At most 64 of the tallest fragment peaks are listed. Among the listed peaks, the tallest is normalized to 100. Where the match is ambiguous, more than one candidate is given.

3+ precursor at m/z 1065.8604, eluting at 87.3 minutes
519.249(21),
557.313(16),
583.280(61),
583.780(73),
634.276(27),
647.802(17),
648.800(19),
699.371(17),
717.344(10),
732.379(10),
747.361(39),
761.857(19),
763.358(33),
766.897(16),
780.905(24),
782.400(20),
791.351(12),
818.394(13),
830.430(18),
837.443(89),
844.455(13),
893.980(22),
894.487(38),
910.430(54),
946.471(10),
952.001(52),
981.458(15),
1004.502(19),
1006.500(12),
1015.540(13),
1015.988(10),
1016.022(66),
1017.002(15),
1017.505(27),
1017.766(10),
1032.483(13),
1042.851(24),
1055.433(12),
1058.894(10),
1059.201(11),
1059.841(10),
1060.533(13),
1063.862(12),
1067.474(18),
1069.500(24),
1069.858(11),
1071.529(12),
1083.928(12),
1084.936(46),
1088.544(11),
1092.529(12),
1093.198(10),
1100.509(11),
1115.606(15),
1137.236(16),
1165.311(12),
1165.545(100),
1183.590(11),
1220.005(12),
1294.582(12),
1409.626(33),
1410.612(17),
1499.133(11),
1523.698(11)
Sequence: VALC(cam)LC(cam)LGKPADVYLIDEPSAYLDSEQR
Confidence in the match: 0.99
Formula: C140H223N35O46S2
Theoretical neutral mass: 3194.5628 Da
Intensity explained: 56%
Observed mass: 3194.559 Da
Identified fragments:
519.249(21) y4,
557.313(16) b5,
583.280(61) y10^2,
583.780(73) y10^2 13C,
634.276(27) y5,
647.802(17) y11^2,
648.800(19) ?,
699.371(17) b13^2,
717.344(10) b6,
732.379(10) ?,
747.361(39) y6,
761.857(19) y13^2,
763.358(33) ?,
766.897(16) ?,
780.905(24) b14^2,
782.400(20) ?,
791.351(12) ?,
818.394(13) y14^2,
830.430(18) b7,
837.443(89) b15^2,
844.455(13) ?,
893.980(22) b16^2,
894.487(38) b16^2 13C,
910.430(54) y7,
946.471(10) ?,
952.001(52) ?,
981.458(15) y8,
1004.502(19) ?,
1006.500(12) ?,
1015.540(13) b9,
1015.988(10) ?,
1016.022(66) b18^2,
1017.002(15) ?,
1017.505(27) ?,
1017.766(10) ?,
1032.483(13) ?,
1042.851(24) ?,
1055.433(12) ?,
1058.894(10) ?,
1059.201(11) ?,
1059.841(10) p-H2O^3,
1060.533(13) ?,
1063.862(12) ?,
1067.474(18) ?,
1069.500(24) ?,
1069.858(11) ?,
1071.529(12) ?,
1083.928(12) ?,
1084.936(46) ?,
1088.544(11) ?,
1092.529(12) ?,
1093.198(10) ?,
1100.509(11) ?,
1115.606(15) ?,
1137.236(16) ?,
1165.311(12) ?,
1165.545(100) y10,
1183.590(11) y21^2,
1220.005(12) ?,
1294.582(12) y11,
1409.626(33) y12,
1410.612(17) ?,
1499.133(11) ?,
1523.698(11) ?

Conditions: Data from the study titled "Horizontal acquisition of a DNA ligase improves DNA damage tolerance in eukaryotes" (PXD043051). The biological material was derived from Adineta vaga. The sample: material: whole animal soluble protein extract. Proteins were cut into peptides with trypsin. The data come from timsTOF Pro.